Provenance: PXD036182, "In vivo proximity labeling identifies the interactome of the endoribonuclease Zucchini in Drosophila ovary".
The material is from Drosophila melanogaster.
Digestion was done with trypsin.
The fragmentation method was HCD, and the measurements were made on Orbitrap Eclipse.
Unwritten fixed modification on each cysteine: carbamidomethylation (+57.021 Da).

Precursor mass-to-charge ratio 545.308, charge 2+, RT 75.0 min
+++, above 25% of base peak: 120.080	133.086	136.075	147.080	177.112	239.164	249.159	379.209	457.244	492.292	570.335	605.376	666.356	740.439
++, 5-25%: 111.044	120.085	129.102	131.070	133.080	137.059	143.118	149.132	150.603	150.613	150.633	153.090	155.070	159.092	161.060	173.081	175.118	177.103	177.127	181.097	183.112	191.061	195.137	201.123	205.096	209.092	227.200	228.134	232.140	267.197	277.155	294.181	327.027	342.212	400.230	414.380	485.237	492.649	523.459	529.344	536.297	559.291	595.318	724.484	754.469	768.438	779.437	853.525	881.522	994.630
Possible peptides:
1. [-17.0265]-QPLYIIFGR: confident
Modifications: cyclisation to pyroglutamate on the N-terminus
Intensity explained: 36%
Bond coverage: 7 of 8
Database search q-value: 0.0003
Protein: Female sterile (1) M3 (fs(1)M3, Q9W451)
Position in protein: 233-241
Protein's organism: Drosophila melanogaster
Measured neutral mass: 1088.601 Da
Order not fixed by the main ion series: Q1-P2
Matched peaks: {"y1": 175.118, "y2": 232.140, "y3": 379.209, "y4": 492.292, "y5": 605.376, "y6": 768.438, "y7": 881.522, "b2": 209.092, "b4": 485.237, "a2": 181.097, "a3": 294.181, "a4": 457.244, "p-H2O 2+": 536.297, "F immonium": 120.080, "Y immonium": 136.075}